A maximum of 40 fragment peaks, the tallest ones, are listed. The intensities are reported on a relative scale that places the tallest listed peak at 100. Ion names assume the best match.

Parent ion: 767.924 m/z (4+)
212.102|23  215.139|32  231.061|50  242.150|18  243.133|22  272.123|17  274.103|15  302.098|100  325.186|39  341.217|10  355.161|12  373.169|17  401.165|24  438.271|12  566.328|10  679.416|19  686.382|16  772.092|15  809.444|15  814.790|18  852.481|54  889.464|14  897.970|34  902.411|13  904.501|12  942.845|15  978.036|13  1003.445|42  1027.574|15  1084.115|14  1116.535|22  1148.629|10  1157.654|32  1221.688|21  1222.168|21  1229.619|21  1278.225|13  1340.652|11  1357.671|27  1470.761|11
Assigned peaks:
| m/z | ion |
|---|---|
| 686.382 | y7 |
| 978.036 | y19++ |
| 1027.574 | y20++ +V |
| 1084.115 | y21++ +L |
| 1157.654 | y22++ +F |
| 772.092 | y22+++ |
| 1221.688 | y23++ +Q |
| 814.790 | y23+++ |
| 1278.225 | y24++ +L |
| 852.481 | y24+++ |
| 904.501 | y26+++ +GV |
| 942.845 | y27+++ +D |
| 243.133 | b2 +IE |
| 1148.629 | y22-H2O++ |
| 215.139 | a2 |
| 272.123 | internal DGV |
| 302.098 | internal EDG |
| 341.217 | internal VLQ |
| 401.165 | internal EDGV |
Candidates, best first:
1. IEDGVLQFLVLLVAGRSSDRVDGPASNLK, probability 0.90
Molecular formula: C135H226N38O43
Theoretical neutral mass: 3067.6666 Da
Backbone bonds with an ion: 9 of 28
Protein match: Collagen alpha-3(VI) chain (COL6A3, P12111)
Organism: Homo sapiens
Order taken from the database: I1-E2, G4-V5, L11-D22, G23-K29

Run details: Species of origin: Homo sapiens. The digestion used trypsin. Fragmentation was done with HCD.